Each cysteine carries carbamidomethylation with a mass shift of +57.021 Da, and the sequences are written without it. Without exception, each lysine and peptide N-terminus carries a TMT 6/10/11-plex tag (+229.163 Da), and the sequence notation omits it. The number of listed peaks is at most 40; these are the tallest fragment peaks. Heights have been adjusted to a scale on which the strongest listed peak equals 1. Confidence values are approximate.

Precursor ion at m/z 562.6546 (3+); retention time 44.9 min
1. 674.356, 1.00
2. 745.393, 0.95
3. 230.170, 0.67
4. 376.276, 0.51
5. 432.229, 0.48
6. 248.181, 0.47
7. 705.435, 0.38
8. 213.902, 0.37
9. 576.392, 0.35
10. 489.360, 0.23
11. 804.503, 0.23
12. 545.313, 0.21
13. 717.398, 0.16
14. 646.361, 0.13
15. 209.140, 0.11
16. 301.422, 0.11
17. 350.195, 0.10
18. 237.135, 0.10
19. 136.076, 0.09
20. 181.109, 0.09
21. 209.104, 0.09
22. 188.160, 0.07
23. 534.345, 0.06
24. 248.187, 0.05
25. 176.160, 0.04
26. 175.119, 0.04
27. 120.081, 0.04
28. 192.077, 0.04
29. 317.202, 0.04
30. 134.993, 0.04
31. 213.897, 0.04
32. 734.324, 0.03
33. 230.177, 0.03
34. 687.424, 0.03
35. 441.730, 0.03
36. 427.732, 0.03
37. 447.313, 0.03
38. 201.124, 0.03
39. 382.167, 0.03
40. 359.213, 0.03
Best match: SDLEAHVESLK, 99%
Modified residues: only the fixed ones
Chemical formula: C68[13C]8H126N16[15N]2O24
Monoisotopic mass: 1684.9401 Da
Error: +1.1 ppm
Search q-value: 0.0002
Order not fixed by the main ion series: none
Identified fragments: internal AH-CO 181.109 | internal SL 201.124 | internal AH 209.104 | internal HV-CO 209.140 | intact tag 230.170 | internal HV 237.135 | b1+ 317.202 | y1+ 376.276 | b2+ 432.229 | b6++ 441.730 | y2+ 489.360 | b3+ 545.313 | y3+ 576.392 | a4+ 646.361 | b4+ 674.356 | y4-H2O+ 687.424 | y4+ 705.435 | a5+ 717.398 | b5+ 745.393 | y5+ 804.503

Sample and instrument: Source organism: Mus musculus. Protease for the digest: trypsin. Data were collected with HCD fragmentation on Q Exactive HF.